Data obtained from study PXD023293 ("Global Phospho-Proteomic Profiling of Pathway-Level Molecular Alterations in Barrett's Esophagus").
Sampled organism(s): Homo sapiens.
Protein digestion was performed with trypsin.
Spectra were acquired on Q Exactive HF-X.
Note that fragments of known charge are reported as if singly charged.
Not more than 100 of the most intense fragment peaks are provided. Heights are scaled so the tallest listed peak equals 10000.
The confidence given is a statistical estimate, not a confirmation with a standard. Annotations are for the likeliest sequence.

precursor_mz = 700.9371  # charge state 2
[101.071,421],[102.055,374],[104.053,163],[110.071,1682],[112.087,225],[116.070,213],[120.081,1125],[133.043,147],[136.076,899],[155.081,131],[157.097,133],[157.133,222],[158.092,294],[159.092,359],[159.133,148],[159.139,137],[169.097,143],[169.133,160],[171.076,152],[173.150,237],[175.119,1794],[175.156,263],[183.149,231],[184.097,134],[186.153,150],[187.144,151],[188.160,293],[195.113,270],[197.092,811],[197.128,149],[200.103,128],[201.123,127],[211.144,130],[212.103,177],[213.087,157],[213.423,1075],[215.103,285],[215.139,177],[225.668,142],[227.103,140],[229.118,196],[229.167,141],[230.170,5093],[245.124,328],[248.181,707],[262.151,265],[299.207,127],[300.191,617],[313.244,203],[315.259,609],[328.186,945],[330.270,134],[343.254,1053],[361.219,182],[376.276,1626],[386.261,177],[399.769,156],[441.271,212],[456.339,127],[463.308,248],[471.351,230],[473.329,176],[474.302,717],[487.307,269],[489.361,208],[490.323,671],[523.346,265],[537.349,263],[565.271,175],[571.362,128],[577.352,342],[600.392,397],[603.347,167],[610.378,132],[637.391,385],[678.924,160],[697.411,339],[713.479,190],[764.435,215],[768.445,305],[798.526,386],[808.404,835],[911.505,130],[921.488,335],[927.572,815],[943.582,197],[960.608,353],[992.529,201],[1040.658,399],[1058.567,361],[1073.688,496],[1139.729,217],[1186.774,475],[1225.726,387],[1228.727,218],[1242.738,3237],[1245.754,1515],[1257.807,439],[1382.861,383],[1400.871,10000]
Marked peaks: {"102.06": "E immonium", "112.09": "R-NH3 immonium", "116.07": "a1", "158.09": "y1-NH3", "175.12": "y1", "197.09": "b2-H2O", "215.10": "b2", "230.17": "whole tag", "245.12": "y2-NH3", "262.15": "y2", "300.19": "a3", "328.19": "b3", "361.22": "y3", "399.77": "b5++", "441.27": "b4", "474.30": "y4", "537.35": "y7++", "600.39": "IK[TMT6plex]E internal", "603.35": "y5", "713.48": "IIK[TMT6plex]E internal", "798.53": "b5", "927.57": "b6", "943.58": "y6-NH3", "960.61": "y6", "1040.66": "b7", "1073.69": "y7", "1139.73": "b8", "1186.77": "y8", "1257.81": "y9", "1400.87": "prec"}
Sequence: [Acetyl]-TAIIK[TMT6plex]EIVSR
Confidence: 0.99
Formula: C60[13C]4H114N15[15N]O18 | Calculated mass: 1399.8602 Da | Precursor mass error: -0.4 ppm | Intensity explained: 50% | Bond coverage: 9 of 9 | Source protein: Phosphatidylinositol 3,4,5-trisphosphate 3-phosphatase and dual-specificity protein phosphatase PTEN (PTEN, P60484) | Location: 2-11 | Species: Homo sapiens | Stretches of unproven order: none